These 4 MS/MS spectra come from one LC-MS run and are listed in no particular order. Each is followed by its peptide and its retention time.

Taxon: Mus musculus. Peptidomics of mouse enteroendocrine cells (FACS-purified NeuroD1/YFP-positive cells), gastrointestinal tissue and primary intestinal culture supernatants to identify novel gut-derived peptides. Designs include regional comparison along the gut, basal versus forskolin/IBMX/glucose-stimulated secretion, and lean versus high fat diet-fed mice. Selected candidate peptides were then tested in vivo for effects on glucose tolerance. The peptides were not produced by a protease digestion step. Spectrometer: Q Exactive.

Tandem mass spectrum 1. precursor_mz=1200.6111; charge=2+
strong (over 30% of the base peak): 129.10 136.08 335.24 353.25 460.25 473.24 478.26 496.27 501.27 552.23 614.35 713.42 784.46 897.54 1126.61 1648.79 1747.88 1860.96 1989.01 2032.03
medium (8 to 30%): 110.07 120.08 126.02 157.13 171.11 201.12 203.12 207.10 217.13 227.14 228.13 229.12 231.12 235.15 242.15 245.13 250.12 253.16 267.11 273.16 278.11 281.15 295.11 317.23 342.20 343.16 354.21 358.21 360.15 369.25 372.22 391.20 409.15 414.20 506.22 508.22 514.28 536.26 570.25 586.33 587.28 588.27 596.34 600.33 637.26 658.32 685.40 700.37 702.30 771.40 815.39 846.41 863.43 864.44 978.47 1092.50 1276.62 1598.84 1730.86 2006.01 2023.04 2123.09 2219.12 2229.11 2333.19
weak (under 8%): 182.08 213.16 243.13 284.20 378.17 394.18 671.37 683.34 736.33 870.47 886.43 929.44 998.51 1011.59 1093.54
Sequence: SGKVEIVAINDPFIDLNYMVY
Assignment confidence: 99%
Peak assignments:
mz,ion
120.08,imm F
136.08,imm Y
182.08,y1
273.16,b3
281.15,y2
284.20,internal-IVA
342.20,internal-VEI
343.16,internal-IND
354.21,b4-H2O
358.21,internal-PFI
360.15,internal-DPF
372.22,b4
391.20,internal-LNY
394.18,y3-H2O
409.15,internal-NYM
414.20,internal-AIND
473.24,internal-DPFI
501.27,b5
506.22,internal-DLNY
508.22,internal-NYMV
596.34,b6-H2O
614.35,b6
700.37,internal-PFIDLN
713.42,b7
784.46,b8
897.54,b9
1126.61,b11
1598.84,b15
1989.01,b18
2219.12,b20
RT (min): 86.8

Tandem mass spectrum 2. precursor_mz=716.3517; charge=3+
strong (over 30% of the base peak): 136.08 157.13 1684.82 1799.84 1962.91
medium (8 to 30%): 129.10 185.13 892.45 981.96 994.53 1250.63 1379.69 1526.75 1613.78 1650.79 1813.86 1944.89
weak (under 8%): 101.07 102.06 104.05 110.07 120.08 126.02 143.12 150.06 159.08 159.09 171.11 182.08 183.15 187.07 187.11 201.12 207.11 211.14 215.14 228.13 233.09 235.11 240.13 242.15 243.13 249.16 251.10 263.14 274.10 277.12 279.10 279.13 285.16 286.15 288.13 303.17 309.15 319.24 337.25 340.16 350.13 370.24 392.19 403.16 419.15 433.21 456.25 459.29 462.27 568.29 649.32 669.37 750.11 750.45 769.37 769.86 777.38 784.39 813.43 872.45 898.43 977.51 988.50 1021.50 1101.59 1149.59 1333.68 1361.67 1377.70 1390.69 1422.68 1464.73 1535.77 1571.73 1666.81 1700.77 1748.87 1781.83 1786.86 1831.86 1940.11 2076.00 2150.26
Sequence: ALYDASFETKESRKEELM
Assignment confidence: 99%
Peak assignments:
mz,ion
102.06,imm E
104.05,imm M
120.08,imm F
136.08,imm Y
150.06,y1
157.13,a2
159.08,internal-AS
185.13,b2
187.07,internal-DA
207.11,internal-SF-CO
215.14,internal-EL-CO
235.11,internal-SF
243.13,internal-EL
251.10,internal-YD-CO
263.14,y2
274.10,internal-DAS
277.12,internal-FE
279.10,internal-YD
350.13,internal-YDA
392.19,y3
649.32,y5
892.45,y7
981.96,y16++
1021.50,y8
1149.59,y9
1250.63,y10
1361.67,y11-H2O
1379.69,y11
1526.75,y12
1613.78,y13
1666.81,y14-H2O
1684.82,y14
1781.83,y15-H2O
1799.84,y15
1944.89,y16-H2O
1962.91,y16
2076.00,y17
RT (min): 68.4

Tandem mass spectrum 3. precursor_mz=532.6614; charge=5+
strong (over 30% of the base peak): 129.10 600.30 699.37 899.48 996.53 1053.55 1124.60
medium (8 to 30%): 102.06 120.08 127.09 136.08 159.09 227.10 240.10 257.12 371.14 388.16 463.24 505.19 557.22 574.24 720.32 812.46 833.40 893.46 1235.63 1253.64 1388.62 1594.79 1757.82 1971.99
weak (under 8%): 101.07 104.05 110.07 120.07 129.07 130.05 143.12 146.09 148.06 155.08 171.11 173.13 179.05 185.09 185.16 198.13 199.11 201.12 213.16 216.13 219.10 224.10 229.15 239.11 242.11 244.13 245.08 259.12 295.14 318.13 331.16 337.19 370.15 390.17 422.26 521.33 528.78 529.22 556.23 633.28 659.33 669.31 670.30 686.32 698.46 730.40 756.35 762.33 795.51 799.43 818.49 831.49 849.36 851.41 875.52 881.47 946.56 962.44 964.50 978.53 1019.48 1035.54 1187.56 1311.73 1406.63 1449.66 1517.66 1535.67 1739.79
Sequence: QQMWISKPEYDEAGPSIVHRKC[Carbamidomethyl]
Assignment confidence: 99%
Peak assignments:
mz,ion
101.07,a1
102.06,imm E
104.05,imm M
110.07,imm H
127.09,internal-GP-CO
129.07,internal-AG
136.08,imm Y
155.08,internal-GP
159.09,imm W
173.13,internal-IS-CO
179.05,y1
185.09,internal-PS
185.16,internal-IV-CO
199.11,internal-PE-CO
201.12,internal-IS
213.16,internal-IV
216.13,internal-SK
224.10,internal-GPS-H2O
227.10,internal-PE
239.11,b2-H2O
240.10,b2-NH3
242.11,internal-GPS
245.08,internal-DE
257.12,b2
318.13,internal-MW
370.15,b3-H2O
371.14,b3-NH3
388.16,b3
390.17,internal-PEY
422.26,internal-HRK
463.24,y3
505.19,internal-PEYD
521.33,internal-VHRK
556.23,b4-H2O
557.22,b4-NH3
574.24,b4
600.30,y4
669.31,b5-H2O
670.30,b5-NH3
699.37,y5
756.35,b6-H2O
812.46,y6
881.47,y7-H2O
899.48,y7
978.53,y8-H2O
996.53,y8
1035.54,y9-H2O
1053.55,y9
1124.60,y10
1235.63,y11-H2O
1253.64,y11
1388.62,b11-H2O
1406.63,b11
1517.66,b12-H2O
1535.67,b12
1739.79,y15-H2O
1757.82,y15
RT (min): 66.8

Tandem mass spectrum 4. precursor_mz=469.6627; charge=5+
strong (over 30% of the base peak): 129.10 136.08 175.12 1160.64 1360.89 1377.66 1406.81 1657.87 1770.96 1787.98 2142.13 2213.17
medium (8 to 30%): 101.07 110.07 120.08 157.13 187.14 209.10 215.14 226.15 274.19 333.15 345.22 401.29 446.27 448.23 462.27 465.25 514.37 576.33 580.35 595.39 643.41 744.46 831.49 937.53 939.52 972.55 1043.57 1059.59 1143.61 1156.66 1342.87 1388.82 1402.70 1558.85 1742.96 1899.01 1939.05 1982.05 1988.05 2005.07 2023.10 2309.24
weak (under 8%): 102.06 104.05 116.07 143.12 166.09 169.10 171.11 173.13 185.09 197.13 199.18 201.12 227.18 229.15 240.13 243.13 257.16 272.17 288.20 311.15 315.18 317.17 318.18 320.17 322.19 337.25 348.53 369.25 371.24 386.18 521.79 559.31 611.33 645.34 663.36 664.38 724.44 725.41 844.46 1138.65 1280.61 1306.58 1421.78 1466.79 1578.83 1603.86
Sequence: LAHYNKRSTITSREIQTAVR
Assignment confidence: 99%
Peak assignments:
mz,ion
102.06,imm E
110.07,imm H
136.08,imm Y
157.13,a2
175.12,y1
257.16,y2-NH3
274.19,y2
322.19,b3
345.22,y3
446.27,y4
521.79,y9-NH3++
1059.59,y9
1143.61,y10-NH3
1160.64,y10
1657.87,b14
1742.96,a15
1770.96,b15
1899.01,b16
1982.05,b17-H2O
2023.10,y17
2142.13,y18-H2O
2213.17,y19-H2O
RT (min): 66.0